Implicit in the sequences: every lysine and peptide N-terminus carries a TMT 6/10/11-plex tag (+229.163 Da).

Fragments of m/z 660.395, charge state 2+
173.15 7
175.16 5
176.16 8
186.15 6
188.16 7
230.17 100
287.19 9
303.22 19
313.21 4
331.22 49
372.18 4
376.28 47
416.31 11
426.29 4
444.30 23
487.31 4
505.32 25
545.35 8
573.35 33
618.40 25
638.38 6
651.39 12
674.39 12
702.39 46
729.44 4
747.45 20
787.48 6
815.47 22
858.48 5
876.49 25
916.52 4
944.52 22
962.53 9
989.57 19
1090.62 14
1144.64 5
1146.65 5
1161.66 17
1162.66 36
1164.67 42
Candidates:
1) TIEELEK [99%]
Modifications: only the fixed ones | Molecular formula: C53[13C]8H104N10[15N]2O19 | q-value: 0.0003 | Precursor neutral mass: 1318.775 Da | Order not fixed by the main ion series: none
Assigned peaks:
173.15 7 ?
175.16 5 ?
176.16 8 ?
186.15 6 ?
188.16 7 ?
230.17 100 tag ion
287.19 9 ?
303.22 19 a(1)
313.21 4 ?
331.22 49 b(1)
372.18 4 int. IEE
376.28 47 y(1)
416.31 11 a(2)
426.29 4 b(2)-H2O
444.30 23 b(2)
487.31 4 y(2)-H2O
505.32 25 y(2)
545.35 8 a(3)
573.35 33 b(3)
618.40 25 y(3)
638.38 6 ?
651.39 12 prec-H2O²⁺
674.39 12 a(4)
702.39 46 b(4)
729.44 4 y(4)-H2O
747.45 20 y(4)
787.48 6 a(5)
815.47 22 b(5)
858.48 5 y(5)-H2O
876.49 25 y(5)
916.52 4 a(6)
944.52 22 b(6)
962.53 9 ?
989.57 19 y(6)
1090.62 14 ?
1144.64 5 ?
1146.65 5 ?
1161.66 17 ?
1162.66 36 ?
1164.67 42 ?

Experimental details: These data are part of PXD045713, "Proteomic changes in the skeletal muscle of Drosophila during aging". The sample under study is from Drosophila melanogaster. Recorded for this sample: run type: fraction series; strain: w1118; material: thorax (skeletal muscle), male; mixed conditions: age 1 week and 8 weeks; fraction: 13. Protease: trypsin. Mass spectrometer: Orbitrap Fusion. Fragmentation method: HCD.